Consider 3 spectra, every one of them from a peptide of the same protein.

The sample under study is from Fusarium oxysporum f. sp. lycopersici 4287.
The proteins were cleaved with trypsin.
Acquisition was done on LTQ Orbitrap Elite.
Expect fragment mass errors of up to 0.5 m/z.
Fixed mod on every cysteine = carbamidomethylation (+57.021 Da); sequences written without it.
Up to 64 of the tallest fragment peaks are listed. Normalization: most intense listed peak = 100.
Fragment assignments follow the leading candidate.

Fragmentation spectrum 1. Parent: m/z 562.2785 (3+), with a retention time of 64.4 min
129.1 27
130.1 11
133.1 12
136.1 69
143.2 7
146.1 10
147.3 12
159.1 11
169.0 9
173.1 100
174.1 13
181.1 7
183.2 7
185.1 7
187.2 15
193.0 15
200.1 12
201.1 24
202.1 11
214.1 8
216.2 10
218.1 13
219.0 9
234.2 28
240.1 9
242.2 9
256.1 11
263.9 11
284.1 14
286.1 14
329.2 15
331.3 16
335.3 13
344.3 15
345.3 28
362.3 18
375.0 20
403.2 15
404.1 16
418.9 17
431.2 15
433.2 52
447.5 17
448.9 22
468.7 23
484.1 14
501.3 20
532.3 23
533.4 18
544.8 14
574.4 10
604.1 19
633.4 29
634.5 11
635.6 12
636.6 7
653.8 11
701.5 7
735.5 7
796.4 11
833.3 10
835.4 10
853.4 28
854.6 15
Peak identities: 147.3 = y1+, 234.2 = y2+, 362.3 = y3+, 433.2 = y4+, 532.3 = y5+, 633.4 = y6+, 796.4 = y7+, 853.4 = y8+, 201.1 = b2+, 403.2 = b4+, 129.1 = y1-H2O+, 216.2 = y2-H2O+, 183.2 = b2-H2O+, 701.5 = b7-H2O+, 173.1 = a2+, 136.1 = Y immonium, 634.5 = y6+ isotope, 854.6 = y8+ isotope
Proposed peptide: SLDSVCGLGYTVAQSK
Confidence: almost certain, 99%

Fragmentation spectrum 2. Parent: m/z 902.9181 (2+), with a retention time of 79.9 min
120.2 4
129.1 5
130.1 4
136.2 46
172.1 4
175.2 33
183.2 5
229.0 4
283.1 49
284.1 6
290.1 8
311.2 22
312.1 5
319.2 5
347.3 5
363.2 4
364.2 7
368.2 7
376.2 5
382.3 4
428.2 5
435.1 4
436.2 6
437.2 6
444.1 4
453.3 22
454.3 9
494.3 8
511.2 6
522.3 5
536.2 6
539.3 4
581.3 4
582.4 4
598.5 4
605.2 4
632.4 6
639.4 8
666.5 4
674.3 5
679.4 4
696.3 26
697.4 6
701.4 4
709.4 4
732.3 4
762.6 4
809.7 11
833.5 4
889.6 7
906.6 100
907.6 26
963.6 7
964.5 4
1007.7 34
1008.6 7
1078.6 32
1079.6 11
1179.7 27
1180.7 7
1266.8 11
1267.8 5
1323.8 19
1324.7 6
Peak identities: 175.2 = y1+, 290.1 = y2+, 453.3 = y3+, 639.4 = y4+, 696.3 = y5+, 809.7 = y6+, 906.6 = y7+, 1007.7 = y8+, 1078.6 = y9+, 1179.7 = y10+, 1266.8 = y11+, 1323.8 = y12+, 311.2 = b2+, 368.2 = b3+, 539.3 = b5+, 679.4 = y5-NH3+, 889.6 = y7-NH3+, 522.3 = b5-NH3+, 709.4 = b7-H2O+, 283.1 = a2+, 511.2 = a5+, 120.2 = F immonium, 697.4 = y5+ isotope, 907.6 = y7+ isotope, 1008.6 = y8+ isotope, 1079.6 = y9+ isotope, 1180.7 = y10+ isotope, 1267.8 = y11+ isotope
Proposed peptide: YFGNGSTATPIGWYDR
Confidence: almost certain, 99%

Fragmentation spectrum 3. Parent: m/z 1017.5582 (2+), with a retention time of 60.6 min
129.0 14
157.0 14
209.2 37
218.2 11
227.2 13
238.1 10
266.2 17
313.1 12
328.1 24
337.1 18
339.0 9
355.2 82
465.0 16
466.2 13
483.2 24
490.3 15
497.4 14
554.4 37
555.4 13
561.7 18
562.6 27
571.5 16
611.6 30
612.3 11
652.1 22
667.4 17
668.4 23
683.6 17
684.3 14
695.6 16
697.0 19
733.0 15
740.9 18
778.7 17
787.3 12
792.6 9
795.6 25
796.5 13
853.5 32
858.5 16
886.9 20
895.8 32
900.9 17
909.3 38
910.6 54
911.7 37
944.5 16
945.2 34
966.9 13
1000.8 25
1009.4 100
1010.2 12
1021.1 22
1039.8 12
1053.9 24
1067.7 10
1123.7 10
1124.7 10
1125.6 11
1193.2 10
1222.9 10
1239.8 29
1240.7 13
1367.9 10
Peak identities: 218.2 = y2+, 355.2 = y3+, 483.2 = y4+, 554.4 = y5+, 667.4 = y6+, 497.4 = b4+, 611.6 = b5+, 910.6 = b8+, 1039.8 = b9+, 1367.9 = b12+, 909.3 = b16++, 778.7 = b7-NH3+, 1123.7 = b10-NH3+, 129.0 = a1+ or y1-H2O+, 795.6 = b7+ or y7+, 1239.8 = y11+ or b11+, 555.4 = y5+ isotope, 911.7 = b8+ isotope
Proposed peptide: RQLVNALDETVQLAQHAK
Confidence: almost certain, 99%

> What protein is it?
Putative peptidase domain-containing protein (FOXG_11712, A0A0J9WR72).

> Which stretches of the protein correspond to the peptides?
RQLVNALDETVQLAQHAK (91-108), YFGNGSTATPIGWYDR (124-139), SLDSVCGLGYTVAQSK (190-205).

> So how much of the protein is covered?
16% of the protein: 50 of 315 residues.